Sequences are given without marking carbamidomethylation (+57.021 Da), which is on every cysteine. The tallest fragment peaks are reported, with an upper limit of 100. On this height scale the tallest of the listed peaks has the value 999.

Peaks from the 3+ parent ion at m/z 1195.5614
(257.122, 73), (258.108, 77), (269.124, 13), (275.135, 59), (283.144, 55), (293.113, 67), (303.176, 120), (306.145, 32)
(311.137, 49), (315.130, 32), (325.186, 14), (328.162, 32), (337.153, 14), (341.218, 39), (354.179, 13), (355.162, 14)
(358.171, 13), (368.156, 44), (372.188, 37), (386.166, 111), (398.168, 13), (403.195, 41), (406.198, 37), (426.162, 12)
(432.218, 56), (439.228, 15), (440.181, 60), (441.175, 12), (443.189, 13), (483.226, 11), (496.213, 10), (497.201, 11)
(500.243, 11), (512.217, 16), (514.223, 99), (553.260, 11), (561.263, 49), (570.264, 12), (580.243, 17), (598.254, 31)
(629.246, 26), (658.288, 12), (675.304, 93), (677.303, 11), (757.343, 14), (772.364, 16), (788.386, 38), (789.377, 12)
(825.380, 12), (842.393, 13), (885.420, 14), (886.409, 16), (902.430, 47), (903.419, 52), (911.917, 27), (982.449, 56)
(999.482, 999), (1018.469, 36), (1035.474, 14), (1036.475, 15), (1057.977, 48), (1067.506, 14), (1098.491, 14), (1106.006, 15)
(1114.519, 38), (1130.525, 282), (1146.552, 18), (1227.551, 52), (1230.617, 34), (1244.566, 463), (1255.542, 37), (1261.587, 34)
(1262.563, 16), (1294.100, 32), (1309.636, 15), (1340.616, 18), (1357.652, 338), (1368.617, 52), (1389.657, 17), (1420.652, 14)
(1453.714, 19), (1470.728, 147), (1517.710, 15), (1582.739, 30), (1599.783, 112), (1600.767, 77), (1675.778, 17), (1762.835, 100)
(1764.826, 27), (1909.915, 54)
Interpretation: ADAQQN(+0.98)KFNKDQQSAFYEILNMPNLNEEQR (0.75); ADAQQNKFN(+0.98)KDQQSAFYEILNMPNLNEEQR (0.10)
Source protein: Immunoglobulin G-binding protein A (spa, P38507) | Protein positions: 93-122 | Precursor neutral mass: 3583.662 Da
Peak annotations, assuming the first: 257.122 [internal QQ], 258.108 [b3], 283.144 [internal FY-CO], 293.113 [internal YE], 303.176 [y2], 306.145 [internal SAF], 311.137 [internal FY], 315.130 [internal DAQ], 325.186 [internal PNL], 328.162 [internal AQQ], 341.218 [internal ILN], 358.171 [a4], 368.156 [b4-H2O], 372.188 [internal QN(+0.98)K], 386.166 [b4], 406.198 [internal YEI], 432.218 [y3], 439.228 [internal PNLN], 440.181 [internal FYE], 443.189 [internal DAQQ], 496.213 [b5-H2O], 497.201 [b5-NH3], 500.243 [y8(2+)], 514.223 [b5], 561.263 [y4], 629.246 [b6], 658.288 [y5-NH3], 675.304 [y5], 757.343 [b7], 788.386 [y6], 885.420 [y7-NH3], 886.409 [b8-H2O], 902.430 [y7], 903.419 [b16-NH3(2+)], 911.917 [b16(2+)], 982.449 [y8-NH3], 999.482 [y8], 1018.469 [b9], 1057.977 [b18(2+)], 1106.006 [b19-NH3(2+)], 1114.519 [b19(2+)], 1130.525 [y9], 1146.552 [b10], 1227.551 [y10-NH3], 1244.566 [y10], 1261.587 [b11], 1340.616 [y11-NH3], 1357.652 [y11], 1389.657 [b12], 1453.714 [y12-NH3], 1470.728 [y12], 1517.710 [b13], 1582.739 [y13-NH3], 1599.783 [y13], 1675.778 [b15], 1762.835 [y14], 1909.915 [y15]

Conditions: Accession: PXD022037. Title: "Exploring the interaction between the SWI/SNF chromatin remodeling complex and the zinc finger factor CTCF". Species of origin: Homo sapiens. Digestion of the proteins employed trypsin. Run on Q Exactive HF, fragmented with HCD.